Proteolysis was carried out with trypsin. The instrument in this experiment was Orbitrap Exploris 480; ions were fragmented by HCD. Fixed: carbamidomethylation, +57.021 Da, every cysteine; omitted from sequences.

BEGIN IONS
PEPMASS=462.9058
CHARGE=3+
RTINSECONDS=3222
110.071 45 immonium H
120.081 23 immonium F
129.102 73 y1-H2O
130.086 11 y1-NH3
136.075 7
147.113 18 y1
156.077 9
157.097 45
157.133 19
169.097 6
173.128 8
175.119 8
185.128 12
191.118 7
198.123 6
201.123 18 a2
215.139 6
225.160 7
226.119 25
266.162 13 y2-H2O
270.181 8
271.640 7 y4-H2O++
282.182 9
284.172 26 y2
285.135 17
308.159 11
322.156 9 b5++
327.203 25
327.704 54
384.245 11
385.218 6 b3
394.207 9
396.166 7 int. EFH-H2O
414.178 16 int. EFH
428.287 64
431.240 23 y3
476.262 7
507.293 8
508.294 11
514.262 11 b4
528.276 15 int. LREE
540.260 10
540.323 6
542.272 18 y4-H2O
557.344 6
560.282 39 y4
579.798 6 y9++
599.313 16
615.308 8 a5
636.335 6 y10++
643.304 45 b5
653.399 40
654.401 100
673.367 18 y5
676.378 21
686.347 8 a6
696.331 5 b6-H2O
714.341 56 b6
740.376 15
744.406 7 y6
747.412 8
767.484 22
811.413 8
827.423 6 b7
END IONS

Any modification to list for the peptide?
Yes; deamidation on N1.

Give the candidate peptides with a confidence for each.
#1 N[Deamidated]LREEALEFHK [0.99]

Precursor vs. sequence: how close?
The calculated value is m/z 462.9053, and the resulting error is +1.2 ppm.